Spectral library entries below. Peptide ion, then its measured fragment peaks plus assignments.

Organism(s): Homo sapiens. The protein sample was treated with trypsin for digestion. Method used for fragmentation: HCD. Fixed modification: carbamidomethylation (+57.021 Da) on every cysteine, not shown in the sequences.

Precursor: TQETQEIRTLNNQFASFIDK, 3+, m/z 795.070
1) 101.0715 (22) [immonium Q]
2) 110.0717 (21)
3) 119.0818 (73)
4) 120.0811 (53) [immonium F]
5) 129.1024 (51) [y1-H2O]
6) 130.0866 (24) [y1-NH3]
7) 136.0759 (29)
8) 147.1129 (38) [y1]
9) 195.0768 (32)
10) 207.1132 (24) [internal-SF-CO]
11) 230.1139 (100) [b2]
12) 235.1080 (18) [internal-SF]
13) 246.1568 (18)
14) 257.1612 (33)
15) 262.1400 (39) [y2]
16) 359.1560 (22) [b3]
17) 375.2241 (17) [y3]
18) 397.2191 (30)
19) 408.1545 (20)
20) 522.2919 (18) [y4]
21) 609.3247 (33) [y5]
22) 680.3646 (21) [y6]
23) 696.3685 (29)
24) 788.4046 (23)
25) 827.4302 (26) [y7]
26) 833.9498 (22) [y14++]
27) 852.4370 (26)
28) 898.4711 (18) [y15++]
29) 898.9688 (24) [y15++ isotope]
30) 951.9929 (26)
31) 952.4955 (64)
32) 954.4930 (20)
33) 962.4977 (23) [y16++]
34) 1013.0241 (53) [y17++]
35) 1068.5443 (19) [y18-H2O++]
36) 1069.0367 (27) [y18-NH3++]
37) 1077.5441 (72) [y18++]
38) 1111.4905 (18)
39) 1112.4969 (22)
40) 1319.6494 (26)
Estimated probability: 0.99

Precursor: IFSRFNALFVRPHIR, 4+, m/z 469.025
1) 110.0715 (8) [immonium H]
2) 115.0866 (6)
3) 120.0813 (100) [immonium F]
4) 129.1026 (15)
5) 136.0761 (10)
6) 143.1180 (8)
7) 147.1133 (10)
8) 175.1194 (45) [y1]
9) 191.1181 (11)
10) 197.1289 (6)
11) 201.1239 (7)
12) 215.1393 (7)
13) 219.1132 (6)
14) 219.1499 (6)
15) 233.1656 (29) [a2]
16) 235.1062 (15) [internal-FS]
17) 254.1511 (6)
18) 288.2035 (6) [y2]
19) 326.1721 (8)
20) 425.2625 (5) [y3]
21) 462.2752 (6)
22) 462.7816 (9) [y7++]
23) 512.2963 (14)
24) 522.3168 (31) [y4]
25) 538.3135 (20) [y13+++]
26) 551.3318 (15)
27) 576.2925 (6)
28) 587.3322 (22) [y14+++]
29) 605.3430 (8)
30) 623.3539 (7)
31) 625.3811 (13)
32) 661.3876 (8) [y5-NH3]
33) 675.3539 (10)
34) 684.4297 (15)
35) 685.4160 (10)
36) 689.3770 (9)
37) 723.3528 (10)
38) 738.4734 (9)
39) 836.4405 (9) [b7]
40) 907.5258 (8) [y7-NH3]
Estimated probability: 0.99

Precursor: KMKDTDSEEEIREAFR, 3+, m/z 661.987
1) 158.0894 (4)
2) 167.1150 (15)
3) 175.1159 (31)
4) 184.1413 (6)
5) 215.1212 (12)
6) 217.0819 (5) [internal-DT]
7) 225.1055 (9)
8) 243.1156 (6) [b2-NH3]
9) 249.1597 (7)
10) 260.1426 (19) [b2]
11) 388.2389 (5) [b3]
12) 393.2244 (16) [y3]
13) 396.2296 (36) [y6++]
14) 460.2050 (4) [internal-KDTD]
15) 460.7504 (12) [y7++]
16) 485.2553 (5) [b4-H2O]
17) 522.2683 (9) [y4]
18) 525.2725 (18) [y8++]
19) 569.9329 (8)
20) 575.6080 (14) [y14+++]
21) 633.3095 (82) [y10++]
22) 655.9825 (5) [p-H2O+++]
23) 656.3122 (15) [p-NH3+++]
24) 690.8226 (16) [y11++]
25) 719.3380 (8) [b6]
26) 732.3396 (6) [y12-H2O++]
27) 741.3467 (84) [y12++]
28) 774.4277 (7) [y6-NH3]
29) 789.8549 (7) [y13-H2O++]
30) 790.3535 (12) [y13-NH3++]
31) 798.8600 (94) [y13++]
32) 853.9022 (10) [y14-H2O++]
33) 854.3994 (14) [y14-NH3++]
34) 862.9077 (100) [y14++]
35) 903.4702 (6) [y7-NH3]
36) 919.4232 (8) [y15-H2O++]
37) 919.9202 (11) [y15-NH3++]
38) 928.4277 (81) [y15++]
39) 933.4224 (5)
40) 1032.5134 (6) [y8-NH3]
Estimated probability: 0.99